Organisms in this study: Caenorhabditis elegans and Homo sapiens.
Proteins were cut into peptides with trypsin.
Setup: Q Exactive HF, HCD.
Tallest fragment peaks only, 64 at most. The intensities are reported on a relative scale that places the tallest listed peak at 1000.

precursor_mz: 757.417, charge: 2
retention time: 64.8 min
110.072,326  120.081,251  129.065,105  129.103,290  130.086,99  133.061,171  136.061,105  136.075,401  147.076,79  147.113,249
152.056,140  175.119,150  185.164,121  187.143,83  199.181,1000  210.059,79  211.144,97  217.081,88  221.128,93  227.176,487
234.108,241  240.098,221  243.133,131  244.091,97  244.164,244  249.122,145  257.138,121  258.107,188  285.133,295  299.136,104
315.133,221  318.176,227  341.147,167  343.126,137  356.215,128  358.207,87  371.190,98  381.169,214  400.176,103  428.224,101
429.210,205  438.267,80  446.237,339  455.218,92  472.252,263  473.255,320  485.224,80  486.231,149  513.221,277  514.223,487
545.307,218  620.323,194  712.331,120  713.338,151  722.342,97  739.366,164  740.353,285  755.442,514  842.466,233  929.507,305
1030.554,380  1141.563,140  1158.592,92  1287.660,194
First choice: IIEQTSSPLVQGNK (firm, 99%)
Modified residues: none | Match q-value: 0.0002 | From protein: FErroChelatase-Like (fecl-1, G5EBW5) | Taxon: Caenorhabditis elegans | Residues the ladder does not order: P8-L9, G12-N13
Fragment matches: y(1) 147.113; y(3) 318.176; y(4) 446.237; y(5) 545.307; y(7) 755.442; y(8) 842.466; y(9) 929.507; y(10) 1030.554; y(12) 1287.660; b(2) 227.176; b(3) 356.215; y(1)-H2O 129.103; y(1)-NH3 130.086; y(4)-H2O 428.224; y(4)-NH3 429.210; a(2) 199.181; IEQ internal 371.190